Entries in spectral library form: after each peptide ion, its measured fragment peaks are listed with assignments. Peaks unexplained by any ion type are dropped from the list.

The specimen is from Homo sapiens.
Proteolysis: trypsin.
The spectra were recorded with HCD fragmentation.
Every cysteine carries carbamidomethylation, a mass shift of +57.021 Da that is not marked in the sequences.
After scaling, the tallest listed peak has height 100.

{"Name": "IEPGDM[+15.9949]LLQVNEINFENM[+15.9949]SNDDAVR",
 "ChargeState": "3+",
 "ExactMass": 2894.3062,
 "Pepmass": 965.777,
 "mz_array": [120.080,175.119,215.139,243.134,244.092,274.187,279.134,345.223,357.176,460.251,471.220,530.227,557.264,575.277,643.312,657.272,689.319,744.364,772.361,776.353,885.441,923.387,973.432,1013.493,1037.433,1102.473,1112.566,1149.455,1166.473,1226.606,1313.539,1355.644,1427.585],
 "intensity_array": [31,56,43,62,35,24,35,39,21,33,26,41,57,28,47,24,41,37,38,100,49,43,32,39,93,22,32,21,76,26,46,27,56],
 "annotation": ["imm F","y1","a2","b2","int(NE)","y2","y5-H2O++","y3","int(NEI)","y4","int(QVNE)","int(PGDM[+15.9949]L)","y5-H2O","y5","int(PGDM[+15.9949]LL)","y11++","y6","a7","b7","y7","b8","y8","y9-CH4SO","b9","y9","y10-CH4SO","b10","y10-NH3","y10","b11","y11","b12","y12"]}
Certainty: strong
Other contenders: IEP[+15.9949]GDMLLQVNEINFENM[+15.9949]SNDDAVR [very weak]